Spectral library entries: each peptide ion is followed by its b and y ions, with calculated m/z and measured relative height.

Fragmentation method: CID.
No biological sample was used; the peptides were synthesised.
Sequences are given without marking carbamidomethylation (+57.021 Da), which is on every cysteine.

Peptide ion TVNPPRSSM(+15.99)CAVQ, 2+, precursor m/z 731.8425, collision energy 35
246.145|4 (y2)
315.166|5 (b3)
317.182|1 (y3)
333.190|1 (b6 2+)
412.219|1 (b4)
420.222|1 (b8 2+)
477.213|2 (y4)
509.272|2 (b5)
526.237|1 (y9 2+)
573.755|1 (b10 2+)
574.763|79 (y10 2+)
609.274|24 (b11 2+)
624.248|2 (y5)
631.784|91 (y11 2+)
658.808|100 (b12 2+)
665.373|3 (b6)
681.319|1 (y12 2+)
711.280|1 (y6)
752.405|1 (b7)
798.312|2 (y7)
839.437|1 (b8)
954.413|1 (y8)
986.472|4 (b9)
1051.466|4 (y9)
1146.503|2 (b10)
1148.519|25 (y10)
1217.540|13 (b11)
1262.562|5 (y11)
1316.609|27 (b12)

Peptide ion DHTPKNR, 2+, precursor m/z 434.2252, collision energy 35
175.119|2 (y1)
226.100|1 (b4 2+)
253.093|33 (b2)
289.162|2 (y2)
290.148|1 (b5 2+)
308.182|4 (y5 2+)
354.141|22 (b3)
376.712|100 (y6 2+)
417.257|46 (y3)
451.194|1 (b4)
514.310|57 (y4)
579.289|1 (b5)
615.357|36 (y5)
693.331|1 (b6)
752.416|1 (y6)

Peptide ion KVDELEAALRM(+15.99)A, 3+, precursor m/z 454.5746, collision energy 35
197.099|1 (y3 2+)
228.171|1 (b2)
237.090|10 (y2)
253.641|12 (y4 2+)
289.160|22 (y5 2+)
293.166|3 (b5 2+)
324.679|50 (y6 2+)
343.198|5 (b3)
357.687|24 (b6 2+)
389.200|7 (y7 2+)
393.191|100 (y3)
393.206|100 (b7 2+)
428.724|72 (b8 2+)
445.742|12 (y8 2+)
472.240|10 (b4)
485.266|17 (b9 2+)
506.276|96 (y4)
510.263|1 (y9 2+)
563.317|30 (b10 2+)
577.313|44 (y5)
585.324|25 (b5)
617.311|3 (y11 2+)
636.834|41 (b11 2+)
648.350|31 (y6)
714.367|49 (b6)
777.392|3 (y7)
785.404|33 (b7)
856.441|15 (b8)
890.476|1 (y8)
969.525|1 (b9)

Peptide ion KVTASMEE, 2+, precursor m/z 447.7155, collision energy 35
148.060|27 (y1)
200.631|3 (b4 2+)
228.171|7 (b2)
244.147|1 (b5 2+)
277.103|17 (y2)
309.668|2 (b6 2+)
329.218|17 (b3)
374.189|40 (b7 2+)
400.255|29 (b4)
408.144|18 (y3)
487.287|20 (b5)
495.176|19 (y4)
566.213|17 (y5)
618.328|54 (b6)
667.260|13 (y6)
747.371|100 (b7)
766.329|6 (y7)

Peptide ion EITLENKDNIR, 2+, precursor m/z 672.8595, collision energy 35
243.134|7 (b2)
288.203|7 (y2)
323.188|1 (y5 2+)
344.182|12 (b3)
380.209|5 (y6 2+)
402.246|43 (y3)
444.730|7 (y7 2+)
457.266|12 (b4)
472.240|2 (b8 2+)
501.272|32 (y8 2+)
517.273|34 (y4)
551.796|100 (y9 2+)
586.308|10 (b5)
608.338|24 (y10 2+)
645.368|23 (y5)
700.351|3 (b6)
759.411|76 (y6)
828.446|3 (b7)
888.453|85 (y7)
943.473|23 (b8)
1001.537|28 (y8)
1057.516|4 (b9)
1102.585|27 (y9)
1170.600|14 (b10)
1215.669|1 (y10)

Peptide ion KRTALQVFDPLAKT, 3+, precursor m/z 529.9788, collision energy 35
193.629|1 (b3 2+)
229.148|1 (b4 2+)
248.160|8 (y2)
265.171|4 (y5 2+)
285.203|4 (b2)
285.690|4 (b5 2+)
319.198|7 (y3)
322.684|2 (y6 2+)
349.719|8 (b6 2+)
386.251|1 (b3)
396.219|3 (y7 2+)
399.253|34 (b7 2+)
432.282|3 (y4)
445.753|4 (y8 2+)
457.288|4 (b4)
472.787|23 (b8 2+)
509.782|7 (y9 2+)
529.334|1 (y5)
530.301|1 (b9 2+)
566.324|1 (y10 2+)
570.372|12 (b5)
578.827|3 (b10 2+)
635.369|14 (b11 2+)
644.361|20 (y6)
652.366|1 (y12 2+)
670.888|100 (b12 2+)
698.431|14 (b6)
730.417|2 (y13 2+)
734.935|23 (b13 2+)
791.430|33 (y7)
797.499|8 (b7)
890.498|14 (y8)
944.568|2 (b8)
1018.557|1 (y9)
1059.595|4 (b9)
1131.641|1 (y10)
1269.731|1 (b11)
1340.769|1 (b12)

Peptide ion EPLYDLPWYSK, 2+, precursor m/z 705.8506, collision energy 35
227.103|1 (b2)
234.145|5 (y2)
340.187|1 (b3)
397.208|9 (y3)
397.216|9 (y6 2+)
503.250|1 (b4)
536.261|2 (y8 2+)
583.287|5 (y4)
592.803|14 (y9 2+)
618.277|1 (b5)
641.329|1 (y10 2+)
680.340|100 (y5)
731.361|2 (b6)
793.424|35 (y6)
828.414|1 (b7)
908.451|51 (y7)
1014.493|1 (b8)
1071.515|15 (y8)
1177.556|1 (b9)
1184.599|3 (y9)
1264.589|1 (b10)
1281.651|1 (y10)

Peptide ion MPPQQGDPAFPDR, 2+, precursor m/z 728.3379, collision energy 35
229.101|2 (b2)
290.146|1 (y2)
326.153|2 (b3)
387.199|26 (y3)
409.196|1 (y7 2+)
454.212|5 (b4)
534.267|8 (y4)
565.765|6 (y10 2+)
582.270|16 (b5)
605.304|10 (y5)
614.291|82 (y11 2+)
639.292|6 (b6)
662.818|97 (y12 2+)
702.357|100 (y6)
754.319|48 (b7)
817.384|6 (y7)
874.405|22 (y8)
922.409|7 (b9)
1002.464|15 (y9)
1069.477|30 (b10)
1130.522|2 (y10)
1166.530|1 (b11)
1227.575|46 (y11)
1281.557|8 (b12)
1324.628|2 (y12)

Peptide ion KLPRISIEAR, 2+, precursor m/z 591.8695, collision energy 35
175.119|13 (y1)
242.186|4 (b2)
246.156|56 (y2)
288.161|11 (y5 2+)
339.239|2 (b3)
348.232|9 (b6 2+)
375.199|3 (y3)
469.295|4 (b8 2+)
471.280|21 (y8 2+)
488.283|4 (y4)
495.340|14 (b4)
504.814|9 (b9 2+)
527.822|17 (y9 2+)
575.315|30 (y5)
608.424|7 (b5)
688.399|13 (y6)
695.456|4 (b6)
808.540|8 (b7)
844.500|2 (y7)
937.583|100 (b8)
941.553|5 (y8)
1008.620|15 (b9)
1054.637|6 (y9)

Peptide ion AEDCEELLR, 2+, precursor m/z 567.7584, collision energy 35
175.119|9 (y1)
201.087|20 (b2)
288.203|21 (y2)
316.114|9 (b3)
330.190|1 (y5 2+)
401.287|21 (y3)
410.205|2 (y6 2+)
467.719|32 (y7 2+)
476.145|6 (b4)
530.330|21 (y4)
532.240|8 (y8 2+)
605.187|7 (b5)
659.372|24 (y5)
734.230|9 (b6)
819.403|24 (y6)
847.314|12 (b7)
934.430|100 (y7)
960.398|21 (b8)
1063.472|1 (y8)

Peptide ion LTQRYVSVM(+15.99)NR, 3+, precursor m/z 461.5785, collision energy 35
175.119|1 (y1)
215.139|12 (b2)
250.153|1 (b4 2+)
268.136|4 (y4 2+)
289.162|5 (y2)
311.652|10 (y5 2+)
331.685|6 (b5 2+)
343.198|1 (b3)
361.187|2 (y6 2+)
381.219|47 (b6 2+)
424.735|10 (b7 2+)
436.197|20 (y3)
474.269|2 (b8 2+)
499.299|3 (b4)
520.769|8 (y8 2+)
535.266|14 (y4)
547.787|4 (b9 2+)
584.798|100 (y9 2+)
622.298|70 (y5)
635.322|30 (y10 2+)
662.362|3 (b5)
721.366|3 (y6)
761.430|9 (b6)
848.462|3 (b7)
884.429|1 (y7)
947.531|1 (b8)

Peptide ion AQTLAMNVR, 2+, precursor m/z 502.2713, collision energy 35
175.119|10 (y1)
200.103|33 (b2)
260.139|1 (y4 2+)
274.187|5 (y2)
295.658|1 (y5 2+)
301.151|19 (b3)
352.200|1 (y6 2+)
388.230|14 (y3)
402.723|4 (y7 2+)
414.235|14 (b4)
466.753|4 (y8 2+)
485.272|46 (b5)
519.271|31 (y4)
590.308|52 (y5)
616.312|8 (b6)
703.392|96 (y6)
730.355|2 (b7)
804.440|100 (y7)
829.424|5 (b8)
932.498|1 (y8)